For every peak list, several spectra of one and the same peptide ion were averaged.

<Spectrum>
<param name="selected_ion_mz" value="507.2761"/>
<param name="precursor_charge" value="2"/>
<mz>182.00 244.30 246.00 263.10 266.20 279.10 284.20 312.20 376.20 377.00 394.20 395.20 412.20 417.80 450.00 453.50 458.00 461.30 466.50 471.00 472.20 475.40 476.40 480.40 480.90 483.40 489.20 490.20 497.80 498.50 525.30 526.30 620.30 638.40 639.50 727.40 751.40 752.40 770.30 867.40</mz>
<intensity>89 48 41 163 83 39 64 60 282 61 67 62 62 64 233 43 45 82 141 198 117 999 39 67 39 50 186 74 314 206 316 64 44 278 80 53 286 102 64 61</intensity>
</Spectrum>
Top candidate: DM[Oxidation]LILQHK
Probability correct: 0.99
Theoretical neutral mass: 1012.5376 Da | Matched intensity: 51% | Residues the ladder does not order: none
Ions assigned: 246.00 -> b2-NH3; 263.10 -> b2; 266.20 -> y2-H2O; 284.20 -> y2; 376.20 -> b3; 394.20 -> y3-H2O; 412.20 -> y3; 450.00 -> y7++; 489.20 -> b4; 490.20 -> b4 M+1; 497.80 -> parent-H2O++; 525.30 -> y4; 526.30 -> y4 M+1; 638.40 -> y5; 639.50 -> y5 M+1; 751.40 -> y6; 752.40 -> y6 M+1; 867.40 -> b7

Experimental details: Derived from Schizosaccharomyces pombe. Fragmentation used: CID. Low-resolution MS/MS; allow 0.5 m/z on fragment masses.